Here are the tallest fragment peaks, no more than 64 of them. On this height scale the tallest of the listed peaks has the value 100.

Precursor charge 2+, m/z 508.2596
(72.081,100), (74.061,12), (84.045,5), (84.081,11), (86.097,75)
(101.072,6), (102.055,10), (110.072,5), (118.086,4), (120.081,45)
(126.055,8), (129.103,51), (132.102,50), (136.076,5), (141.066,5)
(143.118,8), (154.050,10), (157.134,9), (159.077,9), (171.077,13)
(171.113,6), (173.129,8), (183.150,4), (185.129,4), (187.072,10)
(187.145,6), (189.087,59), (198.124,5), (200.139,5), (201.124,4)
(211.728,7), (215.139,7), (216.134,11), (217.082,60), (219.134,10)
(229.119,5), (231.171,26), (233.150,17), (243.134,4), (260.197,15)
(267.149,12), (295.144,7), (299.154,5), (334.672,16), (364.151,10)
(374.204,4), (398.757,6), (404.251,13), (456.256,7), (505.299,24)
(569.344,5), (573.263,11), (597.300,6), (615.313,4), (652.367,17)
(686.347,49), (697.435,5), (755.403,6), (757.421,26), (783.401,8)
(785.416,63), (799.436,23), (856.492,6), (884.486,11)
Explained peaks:
Imm-L/I	86.10
b2	217.08
a2	189.09
y1	132.10
Imm-F	120.08
y5	505.30
y7	799.44
y6	652.37
y2	260.20
y4	404.25
Imm-T	74.06
Imm-K-NH3	84.08
b3	364.15
Imm-E	102.06
Imm-E-H2O	84.05
internal-TGSK	374.20
Best hit: SEFFTGSKL
How sure: 99%
Modifications: none
Calculated monoisotopic mass: 1014.5022 Da
Mass error: +2.4 ppm
Share of listed intensity explained: 41%
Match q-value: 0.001
From protein: 45 kDa calcium-binding protein (SDF4, Q9BRK5)
Species: Homo sapiens
Order not fixed by the main ion series: S1-E2, G6-S7

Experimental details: The sample was obtained from Homo sapiens. Conditions of this sample: strain: HAP1; material: cultured cells; extract: HLA class I immunopeptides (W6/32 immunoprecipitation). Prep note: protease digestion skipped. The mass spectrometer used was Q Exactive HF, with HCD as the fragmentation method.